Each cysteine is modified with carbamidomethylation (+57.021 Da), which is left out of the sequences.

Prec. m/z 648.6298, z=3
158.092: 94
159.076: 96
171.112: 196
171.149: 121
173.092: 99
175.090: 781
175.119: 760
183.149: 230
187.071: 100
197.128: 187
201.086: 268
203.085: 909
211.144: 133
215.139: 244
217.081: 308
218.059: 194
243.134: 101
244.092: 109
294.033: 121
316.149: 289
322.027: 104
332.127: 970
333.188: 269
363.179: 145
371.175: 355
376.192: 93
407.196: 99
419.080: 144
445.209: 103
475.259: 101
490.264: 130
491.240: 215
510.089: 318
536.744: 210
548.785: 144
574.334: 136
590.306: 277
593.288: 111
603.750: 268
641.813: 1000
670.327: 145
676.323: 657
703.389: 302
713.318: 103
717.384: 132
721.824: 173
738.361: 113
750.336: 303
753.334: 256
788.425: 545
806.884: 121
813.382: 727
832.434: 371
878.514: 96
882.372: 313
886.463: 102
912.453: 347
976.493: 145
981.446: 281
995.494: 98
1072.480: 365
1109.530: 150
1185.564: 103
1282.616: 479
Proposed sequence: MAEIGCPLCVHGEVTDR
Estimated probability: 0.99
Modifications: only the fixed ones; Formula: C79H130N24O27S3; Calculated monoisotopic mass: 1942.8699 Da; Error: -1.2 ppm; Protein match: Dihydroorotase (pyrC, Q5LQ43); Taxon: Ruegeria pomeroyi; Stretches of unproven order: M1-A2, G12-E13, V14-D16
Labelled peaks:
158.092: 94 [y1-NH3]
159.076: 96 [int GE-CO]
171.112: 196 [int IG]
171.149: 121 [none]
173.092: 99 [int AE-CO]
175.090: 781 [a2]
175.119: 760 [y1]
183.149: 230 [int PL-CO]
187.071: 100 [int GE]
197.128: 187 [none]
201.086: 268 [int AE]
203.085: 909 [b2]
211.144: 133 [int PL]
215.139: 244 [int EI-CO]
217.081: 308 [int TD]
218.059: 194 [int GC]
243.134: 101 [int EI]
244.092: 109 [none]
294.033: 121 [none]
316.149: 289 [int VTD]
322.027: 104 [none]
332.127: 970 [b3]
333.188: 269 [none]
363.179: 145 [none]
371.175: 355 [int CPL]
376.192: 93 [none]
407.196: 99 [y7²⁺]
419.080: 144 [none]
445.209: 103 [b4]
475.259: 101 [none]
490.264: 130 [y4]
491.240: 215 [none]
510.089: 318 [none]
536.744: 210 [y9²⁺]
548.785: 144 [none]
574.334: 136 [none]
590.306: 277 [none]
593.288: 111 [y10²⁺]
603.750: 268 [none]
641.813: 1000 [y11²⁺]
670.327: 145 [none]
676.323: 657 [y6]
703.389: 302 [none]
713.318: 103 [y12-NH3²⁺]
717.384: 132 [none]
721.824: 173 [y12²⁺]
738.361: 113 [none]
750.336: 303 [y13²⁺]
753.334: 256 [none]
788.425: 545 [none]
806.884: 121 [y14²⁺]
813.382: 727 [y7]
832.434: 371 [none]
878.514: 96 [none]
882.372: 313 [none]
886.463: 102 [none]
912.453: 347 [y8]
976.493: 145 [none]
981.446: 281 [none]
995.494: 98 [none]
1072.480: 365 [y9]
1109.530: 150 [none]
1185.564: 103 [y10]
1282.616: 479 [y11]

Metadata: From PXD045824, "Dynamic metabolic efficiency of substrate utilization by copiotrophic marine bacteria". Organisms in this study: Alteromonas macleodii and Ruegeria pomeroyi DSS-3. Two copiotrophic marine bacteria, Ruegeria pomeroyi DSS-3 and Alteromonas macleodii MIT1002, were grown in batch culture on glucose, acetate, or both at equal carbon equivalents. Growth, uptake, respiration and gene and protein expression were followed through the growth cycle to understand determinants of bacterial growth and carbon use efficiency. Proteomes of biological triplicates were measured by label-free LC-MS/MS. Sample details: strain: DSS-3; material: cells; medium: acetate. enzyme=trypsin. Instrument of acquisition: Orbitrap Fusion.